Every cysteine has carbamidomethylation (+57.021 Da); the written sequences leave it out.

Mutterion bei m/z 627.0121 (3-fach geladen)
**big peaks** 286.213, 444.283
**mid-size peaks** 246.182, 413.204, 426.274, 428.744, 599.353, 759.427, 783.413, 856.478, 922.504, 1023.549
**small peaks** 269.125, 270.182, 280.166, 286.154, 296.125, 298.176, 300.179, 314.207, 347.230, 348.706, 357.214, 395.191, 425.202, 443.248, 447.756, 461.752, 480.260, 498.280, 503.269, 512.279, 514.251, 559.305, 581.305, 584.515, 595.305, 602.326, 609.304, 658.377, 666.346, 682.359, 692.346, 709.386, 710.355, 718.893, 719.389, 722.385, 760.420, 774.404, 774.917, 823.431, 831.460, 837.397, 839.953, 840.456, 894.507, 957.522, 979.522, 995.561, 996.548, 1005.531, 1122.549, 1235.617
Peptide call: K[+72.0211]LERPPETPTVDPTVK
Est. probability: 0.75
Alternatives: another sequence or form, 0.25
Marked peaks:
ion	m/z
y2+	246.182
internal-PTV-H2O	280.166
a2+	286.213
internal-PTV	298.176
b4++	300.179
b2+	314.207
y3+	347.230
b5++	348.706
internal-PTVD	413.204
internal-PPET	425.202
y4-H2O+	426.274
y8++	428.744
b3+	443.248
y4+	444.283
b7++	461.752
internal-ERPP	480.260
b8-H2O++	503.269
b8++	512.279
y5+	559.305
b4+	599.353
b10-H2O++	602.326
y6+	658.377
y13++	718.893
y13++ iso1	719.389
y7+	759.427
y14-H2O++	774.404
y14++	783.413
y15++	839.953
y15++ iso1	840.456
y8+	856.478
a7+	894.507
b7+	922.504
y9+	957.522
a8+	995.561
b8-H2O+	1005.531
b8+	1023.549

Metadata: Origin (species): Homo sapiens. Conditions of this sample: strain: HepG2; material: cells; health: hepatoblastoma; genotype: SIRT1 knockout; extract: lysine lactylation peptide enrichment (pan anti-Kla). The peptides come from proteins digested with trypsin. These are HCD spectra acquired on Q Exactive HF.